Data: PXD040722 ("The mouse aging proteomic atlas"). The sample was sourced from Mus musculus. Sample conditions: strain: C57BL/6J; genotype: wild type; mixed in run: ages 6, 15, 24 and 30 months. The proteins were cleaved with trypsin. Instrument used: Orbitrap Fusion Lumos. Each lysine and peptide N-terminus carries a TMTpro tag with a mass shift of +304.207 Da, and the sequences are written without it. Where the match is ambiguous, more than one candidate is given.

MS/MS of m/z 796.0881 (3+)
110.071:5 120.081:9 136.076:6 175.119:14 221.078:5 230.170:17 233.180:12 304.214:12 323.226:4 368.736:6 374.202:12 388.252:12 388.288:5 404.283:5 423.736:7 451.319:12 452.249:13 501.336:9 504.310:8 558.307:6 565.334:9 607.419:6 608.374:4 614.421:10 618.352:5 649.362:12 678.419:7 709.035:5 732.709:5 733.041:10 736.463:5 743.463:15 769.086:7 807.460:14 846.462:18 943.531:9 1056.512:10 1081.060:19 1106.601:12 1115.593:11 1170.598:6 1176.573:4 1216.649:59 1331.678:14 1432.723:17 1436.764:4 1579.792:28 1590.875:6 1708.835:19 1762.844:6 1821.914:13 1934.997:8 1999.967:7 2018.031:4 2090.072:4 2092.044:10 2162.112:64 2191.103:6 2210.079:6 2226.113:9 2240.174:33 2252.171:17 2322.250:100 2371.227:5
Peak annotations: 1216.649 (y7); 1579.792 (y10); 1708.835 (y11); 1432.723 (y9); 743.463 (b4-CH4SO); 175.119 (y1); 1331.678 (y8); 807.460 (b4); 452.249 (b1); 1821.914 (y12); 1106.601 (b7-CH4SO); 304.214 (y2^2); 1115.593 (y6); 614.421 (b3-CH4SO); 501.336 (b2-CH4SO); 565.334 (b2); 120.081 (Imm-F); 1934.997 (y13); 678.419 (b3); 1170.598 (b7); 368.736 (y3^2); 607.419 (y2); 136.076 (Imm-Y); 558.307 (y6^2); 736.463 (y3)
Rank 1: M[Oxidation]LLEFTDTSYEEKR
Reliability: 99%
Modifications: oxidation on M1; Theoretical neutral mass: 2385.2383 Da; Precursor mass error: +1.7 ppm; Intensity explained: 40%; Bond coverage: 11 of 13; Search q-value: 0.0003; From protein: Glutathione S-transferase Mu 5 (Gstm5, P48774); Precursor neutral mass: 2385.242 Da; Order not shown by the fragments: S9-E11